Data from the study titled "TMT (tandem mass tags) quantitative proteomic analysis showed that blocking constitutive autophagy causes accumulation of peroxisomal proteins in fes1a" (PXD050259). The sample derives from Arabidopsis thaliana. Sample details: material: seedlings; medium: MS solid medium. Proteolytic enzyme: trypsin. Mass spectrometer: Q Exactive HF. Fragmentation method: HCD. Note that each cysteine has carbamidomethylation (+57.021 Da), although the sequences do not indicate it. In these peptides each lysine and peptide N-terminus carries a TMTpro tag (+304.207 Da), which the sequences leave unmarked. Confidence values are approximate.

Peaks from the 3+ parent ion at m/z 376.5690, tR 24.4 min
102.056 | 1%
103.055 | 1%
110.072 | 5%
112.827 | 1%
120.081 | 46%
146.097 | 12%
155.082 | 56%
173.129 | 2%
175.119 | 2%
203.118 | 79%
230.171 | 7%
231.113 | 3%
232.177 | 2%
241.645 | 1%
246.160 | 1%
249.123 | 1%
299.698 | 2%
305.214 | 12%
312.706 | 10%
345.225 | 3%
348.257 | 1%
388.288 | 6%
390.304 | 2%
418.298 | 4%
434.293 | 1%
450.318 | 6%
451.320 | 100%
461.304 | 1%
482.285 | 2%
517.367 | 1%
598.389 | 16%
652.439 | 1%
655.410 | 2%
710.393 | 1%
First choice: IVEHAVR (confidence 90%)
Modified residues: only the fixed ones
Chemical formula: C44[13C]7H87N13[15N]2O13
Error: +6.1 ppm
Explained intensity: 9%
Cleavages seen: 5 of 6
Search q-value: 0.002
Protein match: Large ribosomal subunit protein uL13c (RPL13, Q9SYL9)
Organism: Arabidopsis thaliana
Neutral mass: 1126.685 Da
What each peak is: 102.056: immonium E | 110.072: immonium H | 175.119: y1 | 241.645: y4 2+ | 305.214: intact tag | 345.225: y3 | 390.304: a1 | 418.298: b1 | 482.285: y4 | 517.367: b2 | 710.393: y6